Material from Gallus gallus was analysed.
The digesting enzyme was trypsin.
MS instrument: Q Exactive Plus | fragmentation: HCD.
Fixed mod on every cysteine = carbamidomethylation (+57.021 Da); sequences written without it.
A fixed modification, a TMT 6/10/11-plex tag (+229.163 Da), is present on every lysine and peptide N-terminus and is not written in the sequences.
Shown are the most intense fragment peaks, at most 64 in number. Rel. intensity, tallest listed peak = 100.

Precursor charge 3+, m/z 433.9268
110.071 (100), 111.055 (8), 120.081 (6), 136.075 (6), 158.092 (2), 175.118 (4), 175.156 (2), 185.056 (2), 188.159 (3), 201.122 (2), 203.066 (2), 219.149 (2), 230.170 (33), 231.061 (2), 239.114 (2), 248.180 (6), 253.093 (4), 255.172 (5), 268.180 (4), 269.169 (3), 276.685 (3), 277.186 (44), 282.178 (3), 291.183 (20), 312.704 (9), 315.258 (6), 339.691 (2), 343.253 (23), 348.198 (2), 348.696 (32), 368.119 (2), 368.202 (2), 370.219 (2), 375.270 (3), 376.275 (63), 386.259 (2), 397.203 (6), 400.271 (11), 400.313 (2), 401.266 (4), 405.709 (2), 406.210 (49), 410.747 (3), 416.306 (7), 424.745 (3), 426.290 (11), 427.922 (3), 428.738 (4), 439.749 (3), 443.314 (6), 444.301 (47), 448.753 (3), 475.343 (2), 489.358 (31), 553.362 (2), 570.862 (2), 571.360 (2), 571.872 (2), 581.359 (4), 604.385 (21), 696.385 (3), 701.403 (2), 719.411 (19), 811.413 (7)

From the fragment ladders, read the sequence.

From precursor m/z 433.9268 and charge 3+, the neutral mass comes to 1298.759 Da.

y series (read from the C-terminus; start 19.018, water plus a proton):
y1 376.275: +357.257 = K(+229.16)
y2 489.358: +113.083 = L/I
y3 604.385: +115.027 = D
y4 719.411: +115.026 = D
The whole peptide (MH+) lies 580.35 above the last y ion, matching a gap of unknown composition

We read the b series from the N-terminus, starting from a proton (1.007):
b1 343.253: +342.246 = L/I with the terminal +229.16
b2 444.301: +101.048 = T
b3 581.359: +137.058 = H
b4 696.385: +115.026 = D
b5 811.413: +115.028 = D
Step from the final b ion to the whole peptide (MH+ - H2O): 470.34 = maybe K(+229.16) + L/I; order not shown

The peptide matched here is LTHDDIK; its mass is calculated as 1298.760 Da. The mass differences alone cannot distinguish L from I.

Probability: 99%
Annotated peaks: 376.275: y(1), 489.358: y(2), 604.385: y(3), 719.411: y(4), 428.738: y(5)(2+), 343.253: b(1), 444.301: b(2), 581.359: b(3), 291.183: b(3)(2+), 696.385: b(4), 348.696: b(4)(2+), 811.413: b(5), 406.210: b(5)(2+), 701.403: y(4)-H2O, 426.290: b(2)-H2O, 282.178: b(3)-H2O(2+), 339.691: b(4)-H2O(2+), 397.203: b(5)-H2O(2+), 315.258: a(1), 416.306: a(2), 553.362: a(3), 427.922: precursor-H2O(3+), 203.066: internal-DD-CO, 231.061: internal-DD, 239.114: internal-TH, 253.093: internal-HD, 368.119: internal-HDD, 110.071: immonium H, 230.170: tag ion